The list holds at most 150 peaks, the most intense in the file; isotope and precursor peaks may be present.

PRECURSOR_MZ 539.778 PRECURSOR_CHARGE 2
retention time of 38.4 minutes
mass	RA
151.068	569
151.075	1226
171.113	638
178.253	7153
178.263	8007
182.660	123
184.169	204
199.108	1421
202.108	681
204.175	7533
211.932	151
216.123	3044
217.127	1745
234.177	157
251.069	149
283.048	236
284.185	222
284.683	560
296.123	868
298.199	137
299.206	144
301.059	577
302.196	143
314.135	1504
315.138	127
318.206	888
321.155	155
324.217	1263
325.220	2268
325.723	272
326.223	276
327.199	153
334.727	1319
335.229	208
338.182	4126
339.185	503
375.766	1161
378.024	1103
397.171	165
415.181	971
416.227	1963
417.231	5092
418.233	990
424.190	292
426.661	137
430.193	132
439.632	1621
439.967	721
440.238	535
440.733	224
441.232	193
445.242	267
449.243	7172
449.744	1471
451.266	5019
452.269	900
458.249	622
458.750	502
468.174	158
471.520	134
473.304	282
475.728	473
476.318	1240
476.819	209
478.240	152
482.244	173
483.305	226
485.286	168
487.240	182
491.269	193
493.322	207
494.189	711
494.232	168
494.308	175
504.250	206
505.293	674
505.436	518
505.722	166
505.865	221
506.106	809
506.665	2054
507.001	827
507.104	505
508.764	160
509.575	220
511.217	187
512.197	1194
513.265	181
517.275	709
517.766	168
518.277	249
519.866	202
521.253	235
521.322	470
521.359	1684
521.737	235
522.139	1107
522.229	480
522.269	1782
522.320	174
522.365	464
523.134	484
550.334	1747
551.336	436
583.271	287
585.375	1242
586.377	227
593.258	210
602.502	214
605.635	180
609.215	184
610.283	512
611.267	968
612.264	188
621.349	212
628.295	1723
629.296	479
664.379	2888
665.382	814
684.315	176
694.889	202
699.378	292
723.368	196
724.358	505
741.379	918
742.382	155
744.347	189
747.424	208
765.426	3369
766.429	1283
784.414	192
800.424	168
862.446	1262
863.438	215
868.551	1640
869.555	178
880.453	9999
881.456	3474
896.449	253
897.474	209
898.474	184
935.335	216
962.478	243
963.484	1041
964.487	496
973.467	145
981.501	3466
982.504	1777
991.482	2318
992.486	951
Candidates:
1. PTDTNVIRY (tentative, 50%)
2. PTDTNVLRY (tentative, 50%)
Fragment annotation under the best match: 171.11 (a2+); 199.11 (b2+); 296.12 (b3-H2O+); 314.14 (b3+); 315.14 (b3+ isotope); 321.16 (y2-NH3+); 338.18 (y2+); 339.19 (y2+ isotope); 397.17 (b4-H2O+); 415.18 (b4+); 430.19 (internal DTNV); 440.24 (b8-H2O++); 440.73 (y7++); 441.23 (y7++ isotope); 449.24 (b8++); 449.74 (b8++ isotope); 451.27 (y3+); 452.27 (y3+ isotope); 482.24 (y8-H2O++); 483.31 (internal NVIR); 511.22 (b5-H2O+); 512.20 (b5-NH3+); 550.33 (y4+); 551.34 (y4+ isotope); 610.28 (b6-H2O+); 611.27 (b6-NH3+); 612.26 (b6-NH3+ isotope); 628.30 (b6+); 629.30 (b6+ isotope); 664.38 (y5+); 665.38 (y5+ isotope); 723.37 (b7-H2O+); 724.36 (b7-NH3+); 741.38 (b7+); 742.38 (b7+ isotope); 765.43 (y6+); 766.43 (y6+ isotope); 862.45 (y7-H2O+); 880.45 (y7+); 881.46 (y7+ isotope); 897.47 (b8+); 898.47 (b8+ isotope); 963.48 (y8-H2O+); 964.49 (y8-H2O+ isotope); 981.50 (y8+); 982.50 (y8+ isotope)

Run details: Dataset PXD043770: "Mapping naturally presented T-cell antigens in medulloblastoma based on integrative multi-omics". The sample originates from Homo sapiens. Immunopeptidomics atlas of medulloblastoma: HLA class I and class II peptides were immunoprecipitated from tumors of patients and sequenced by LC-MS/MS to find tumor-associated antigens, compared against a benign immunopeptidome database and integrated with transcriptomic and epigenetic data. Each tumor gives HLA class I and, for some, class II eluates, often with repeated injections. Experimental condition: material: brain tumor tissue; clinical group: medulloblastoma; extract: HLA class I immunoprecipitation (W6/32). The peptides were measured without protease digestion. Tandem mass spectra were obtained on Orbitrap Fusion Lumos by means of CID fragmentation.